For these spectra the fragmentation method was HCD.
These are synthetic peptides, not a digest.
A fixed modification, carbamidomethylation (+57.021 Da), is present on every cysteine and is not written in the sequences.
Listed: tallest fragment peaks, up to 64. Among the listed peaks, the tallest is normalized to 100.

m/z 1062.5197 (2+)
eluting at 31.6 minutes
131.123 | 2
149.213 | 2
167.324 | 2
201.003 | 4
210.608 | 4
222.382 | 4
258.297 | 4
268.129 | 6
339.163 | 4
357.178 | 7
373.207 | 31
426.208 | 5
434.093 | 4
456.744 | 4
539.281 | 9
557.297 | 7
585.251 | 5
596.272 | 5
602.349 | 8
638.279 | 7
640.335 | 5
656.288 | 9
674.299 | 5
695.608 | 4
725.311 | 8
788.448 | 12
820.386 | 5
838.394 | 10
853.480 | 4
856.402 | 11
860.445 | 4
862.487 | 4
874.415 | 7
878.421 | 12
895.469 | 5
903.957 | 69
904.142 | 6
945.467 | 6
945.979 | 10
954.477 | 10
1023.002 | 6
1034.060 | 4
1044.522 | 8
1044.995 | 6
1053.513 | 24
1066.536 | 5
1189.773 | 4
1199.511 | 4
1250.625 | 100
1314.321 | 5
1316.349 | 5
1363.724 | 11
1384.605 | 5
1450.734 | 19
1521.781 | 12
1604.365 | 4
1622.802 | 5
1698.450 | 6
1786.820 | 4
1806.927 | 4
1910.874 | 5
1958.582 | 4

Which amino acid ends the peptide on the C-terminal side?
Lysine [K].

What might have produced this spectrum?
ESTPSTASLPSYDSVTKPEK (confidence 0.99)

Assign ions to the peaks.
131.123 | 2 [unknown]
149.213 | 2 [unknown]
167.324 | 2 [unknown]
201.003 | 4 [unknown]
210.608 | 4 [unknown]
222.382 | 4 [unknown]
258.297 | 4 [unknown]
268.129 | 6 [unknown]
339.163 | 4 [unknown]
357.178 | 7 [PSTA internal]
373.207 | 31 [y3]
426.208 | 5 [unknown]
434.093 | 4 [unknown]
456.744 | 4 [unknown]
539.281 | 9 [unknown]
557.297 | 7 [unknown]
585.251 | 5 [b6-H2O]
596.272 | 5 [unknown]
602.349 | 8 [y5]
638.279 | 7 [unknown]
640.335 | 5 [unknown]
656.288 | 9 [b7-H2O]
674.299 | 5 [b7]
695.608 | 4 [unknown]
725.311 | 8 [unknown]
788.448 | 12 [y7]
820.386 | 5 [unknown]
838.394 | 10 [unknown]
853.480 | 4 [unknown]
856.402 | 11 [b9-H2O]
860.445 | 4 [unknown]
862.487 | 4 [unknown]
874.415 | 7 [b9]
878.421 | 12 [unknown]
895.469 | 5 [unknown]
903.957 | 69 [y17 2+]
904.142 | 6 [unknown]
945.467 | 6 [y18-H2O 2+]
945.979 | 10 [y18-NH3 2+]
954.477 | 10 [y18 2+]
1023.002 | 6 [unknown]
1034.060 | 4 [unknown]
1044.522 | 8 [unknown]
1044.995 | 6 [unknown]
1053.513 | 24 [prec-H2O 2+]
1066.536 | 5 [y9]
1189.773 | 4 [unknown]
1199.511 | 4 [unknown]
1250.625 | 100 [y11]
1314.321 | 5 [unknown]
1316.349 | 5 [unknown]
1363.724 | 11 [y12]
1384.605 | 5 [unknown]
1450.734 | 19 [y13]
1521.781 | 12 [y14]
1604.365 | 4 [unknown]
1622.802 | 5 [y15]
1698.450 | 6 [unknown]
1786.820 | 4 [unknown]
1806.927 | 4 [y17]
1910.874 | 5 [unknown]
1958.582 | 4 [unknown]